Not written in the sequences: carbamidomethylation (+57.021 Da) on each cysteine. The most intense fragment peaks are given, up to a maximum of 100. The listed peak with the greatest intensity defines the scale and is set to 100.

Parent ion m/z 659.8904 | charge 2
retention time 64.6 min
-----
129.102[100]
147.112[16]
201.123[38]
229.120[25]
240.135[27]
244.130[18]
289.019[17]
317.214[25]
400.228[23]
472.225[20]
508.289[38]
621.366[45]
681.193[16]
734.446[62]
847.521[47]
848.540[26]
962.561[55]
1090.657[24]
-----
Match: VEKDIIIGIYR
How sure: 99%
Elemental formula: C61H103N15O17 | Intensity explained: 49% | Bonds covered: 5 of 10 | Taxon: Streptococcus pneumoniae | Residues whose order the peaks leave open: V1-E2, D4-I5, G8-R11
Marked peaks: {"508.289": "y4", "621.366": "y5 +I", "734.446": "y6 +I", "962.561": "y8 +DI", "1090.657": "y9 +K", "229.120": "b2 +VE", "201.123": "a2", "244.130": "int. KD"}

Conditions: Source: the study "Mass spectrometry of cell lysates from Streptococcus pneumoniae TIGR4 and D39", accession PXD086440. Organisms in this study: Streptococcus pneumoniae TIGR4 and Streptococcus pneumoniae D39. The sample: strain: D39; genotype: wild type; material: cell lysate; extract: size-exclusion fractions 4-5, >10 kDa, SDS-PAGE band. Enzyme used for proteolysis: trypsin. Source instrument: Q Exactive HF.